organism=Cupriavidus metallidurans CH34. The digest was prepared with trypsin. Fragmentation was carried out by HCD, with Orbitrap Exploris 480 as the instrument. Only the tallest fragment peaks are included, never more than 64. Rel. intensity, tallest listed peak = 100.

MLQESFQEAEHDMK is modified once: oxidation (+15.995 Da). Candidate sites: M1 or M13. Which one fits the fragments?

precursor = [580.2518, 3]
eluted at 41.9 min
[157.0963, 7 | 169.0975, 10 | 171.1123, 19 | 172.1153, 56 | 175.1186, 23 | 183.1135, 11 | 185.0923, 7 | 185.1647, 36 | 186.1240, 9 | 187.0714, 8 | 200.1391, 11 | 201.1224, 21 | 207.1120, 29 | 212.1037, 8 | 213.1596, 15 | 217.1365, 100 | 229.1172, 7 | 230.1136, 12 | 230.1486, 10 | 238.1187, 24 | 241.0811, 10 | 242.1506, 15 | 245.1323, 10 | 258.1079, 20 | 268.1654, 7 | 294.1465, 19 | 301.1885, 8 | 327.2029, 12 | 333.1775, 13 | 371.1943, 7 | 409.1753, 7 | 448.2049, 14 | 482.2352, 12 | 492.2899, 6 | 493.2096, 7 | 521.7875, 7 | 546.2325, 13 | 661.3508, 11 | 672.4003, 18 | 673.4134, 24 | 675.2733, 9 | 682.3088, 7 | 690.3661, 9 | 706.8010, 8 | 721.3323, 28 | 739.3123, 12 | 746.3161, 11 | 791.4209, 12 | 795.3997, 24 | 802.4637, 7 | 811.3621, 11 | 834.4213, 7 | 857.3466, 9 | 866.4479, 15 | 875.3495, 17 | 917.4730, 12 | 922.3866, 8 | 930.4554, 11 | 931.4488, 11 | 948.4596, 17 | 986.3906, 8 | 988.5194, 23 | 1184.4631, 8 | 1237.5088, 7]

MLQESFQEAEHDM[+15.9949]K, modified at M13. Judged by y2 at 294.1465, y4 at 546.2325 and y7 at 875.3495, the fit is to M13 and not to M1.

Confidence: almost certain, 99%
Fragment ions:
a2 217.1365
y2-64 230.1486
b2 245.1323
y2 294.1465
y3 409.1753
y4-64 482.2352
y8-18^2+ 493.2096
y4 546.2325
y5 675.2733
y6-64 682.3088
y6 746.3161
y7-18 857.3466
y7 875.3495
y8-17 986.3906
y10 1237.5088